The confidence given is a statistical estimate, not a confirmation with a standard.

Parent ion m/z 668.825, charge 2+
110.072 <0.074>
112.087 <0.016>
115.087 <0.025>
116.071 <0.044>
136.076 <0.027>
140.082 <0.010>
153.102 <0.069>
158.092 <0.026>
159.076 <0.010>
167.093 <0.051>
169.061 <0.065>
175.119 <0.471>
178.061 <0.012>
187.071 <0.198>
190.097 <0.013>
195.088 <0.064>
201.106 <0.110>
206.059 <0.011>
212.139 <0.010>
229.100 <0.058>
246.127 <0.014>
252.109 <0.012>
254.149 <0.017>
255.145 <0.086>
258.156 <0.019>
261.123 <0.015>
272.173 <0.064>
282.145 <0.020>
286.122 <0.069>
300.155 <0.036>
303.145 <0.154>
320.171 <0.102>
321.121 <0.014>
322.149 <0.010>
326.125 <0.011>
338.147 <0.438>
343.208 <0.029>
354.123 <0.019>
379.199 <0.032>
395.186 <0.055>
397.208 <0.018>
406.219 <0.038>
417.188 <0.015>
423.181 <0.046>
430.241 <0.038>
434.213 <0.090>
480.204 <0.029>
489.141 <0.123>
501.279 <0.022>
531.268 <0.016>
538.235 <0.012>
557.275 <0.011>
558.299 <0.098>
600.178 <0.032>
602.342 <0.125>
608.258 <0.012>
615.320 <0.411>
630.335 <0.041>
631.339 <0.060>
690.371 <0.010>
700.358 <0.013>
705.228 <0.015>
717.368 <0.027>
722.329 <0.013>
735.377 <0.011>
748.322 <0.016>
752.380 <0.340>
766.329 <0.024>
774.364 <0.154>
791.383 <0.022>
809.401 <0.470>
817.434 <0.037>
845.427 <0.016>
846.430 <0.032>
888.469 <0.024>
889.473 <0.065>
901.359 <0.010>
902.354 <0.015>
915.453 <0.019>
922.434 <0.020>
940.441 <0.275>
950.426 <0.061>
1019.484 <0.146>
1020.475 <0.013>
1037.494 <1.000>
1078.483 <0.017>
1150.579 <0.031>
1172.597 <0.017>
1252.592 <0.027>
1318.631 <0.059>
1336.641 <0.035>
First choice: EGLPMGHGGASAPR [0.99]
Modifications: none | Formula: C55H89N19O18S | Share of listed intensity explained: 66% | Backbone bonds with an ion: 12 of 13 | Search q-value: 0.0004 | Neutral mass: 1335.635 Da
Fragment ions: {"y11+": 1037.49, "y1+": 175.12, "y9+": 809.40, "y7+": 615.32, "y8+": 752.38, "y10+": 940.44, "b2+": 187.07, "y11-H2O+": 1019.48, "internal PM-CO": 201.11, "y6+": 558.30, "y2-NH3+": 255.15, "imm(H)": 110.07, "internal PMG": 286.12, "b2-H2O+": 169.06, "internal GH": 195.09, "y2+": 272.17, "internal PM": 229.10, "internal GH-CO": 167.09, "internal PMGH": 423.18, "y4+": 430.24, "b3+": 300.16, "precursor+": 1336.64, "b4-H2O+": 379.20, "y12+": 1150.58, "internal PMGHG": 480.20, "y3+": 343.21, "y1-NH3+": 158.09, "y9-H2O+": 791.38, "y5+": 501.28, "b3-H2O+": 282.15, "y10-H2O+": 922.43, "b4+": 397.21, "imm(R-NH3)": 112.09, "b7+": 722.33, "y11-NH3+": 1020.48, "internal GHG": 252.11, "a2+": 159.08}

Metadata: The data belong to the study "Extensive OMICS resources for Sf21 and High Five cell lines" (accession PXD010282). Organisms in this study: Spodoptera frugiperda and Trichoplusia ni. Experimental condition: strain: Sf21; material: cells; extract: tryptic peptides, high pH reversed-phase prefractionated; method: MaxQuant Andromeda peak list, HCD FTMS. Proteins were subjected to digestion with trypsin. Charge deconvolution was applied to those fragments whose charge was readable.